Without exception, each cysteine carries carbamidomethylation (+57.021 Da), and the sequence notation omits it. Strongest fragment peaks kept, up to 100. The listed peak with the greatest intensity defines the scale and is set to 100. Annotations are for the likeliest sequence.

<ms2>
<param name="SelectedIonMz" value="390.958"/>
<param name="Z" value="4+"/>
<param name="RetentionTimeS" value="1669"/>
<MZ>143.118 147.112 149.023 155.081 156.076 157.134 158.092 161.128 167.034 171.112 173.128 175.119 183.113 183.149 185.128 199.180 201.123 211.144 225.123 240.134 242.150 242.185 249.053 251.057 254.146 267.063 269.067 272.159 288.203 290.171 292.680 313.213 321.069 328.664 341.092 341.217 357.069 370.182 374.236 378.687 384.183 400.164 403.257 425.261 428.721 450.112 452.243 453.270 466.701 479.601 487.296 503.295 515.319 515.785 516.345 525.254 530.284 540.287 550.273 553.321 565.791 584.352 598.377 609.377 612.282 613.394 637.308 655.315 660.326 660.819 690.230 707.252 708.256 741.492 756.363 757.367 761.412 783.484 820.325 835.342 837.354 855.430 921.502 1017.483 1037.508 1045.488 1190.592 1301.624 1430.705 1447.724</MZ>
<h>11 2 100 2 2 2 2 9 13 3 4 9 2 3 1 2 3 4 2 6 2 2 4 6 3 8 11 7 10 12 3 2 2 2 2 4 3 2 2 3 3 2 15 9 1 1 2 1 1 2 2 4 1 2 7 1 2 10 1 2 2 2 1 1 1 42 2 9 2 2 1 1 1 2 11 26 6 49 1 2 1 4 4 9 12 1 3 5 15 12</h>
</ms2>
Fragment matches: 143.118 y1-H2O; 161.128 y1; 242.185 b2; 272.159 y2-H2O; 290.171 y2; 403.257 y3; 450.112 ECC internal; 453.270 PLLE internal; 515.785 y8^2; 516.345 y4; 613.394 y5; 660.326 y10^2; 741.492 y6; 820.325 b6; 1017.483 a8; 1045.488 b8; 1190.592 y9; 1301.624 y10-H2O; 1430.705 y11-NH3; 1447.724 y11
Peptide matches: {"LKECCEKPLLEK(+14.02)": "leaning", "LKECCEKPLLE(+14.02)K": "doubtful"}
Organism: Homo sapiens

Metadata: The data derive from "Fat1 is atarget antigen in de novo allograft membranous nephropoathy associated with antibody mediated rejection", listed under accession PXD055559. Species of origin: Homo sapiens. Digestion was done with trypsin. MS/MS acquired on Q Exactive.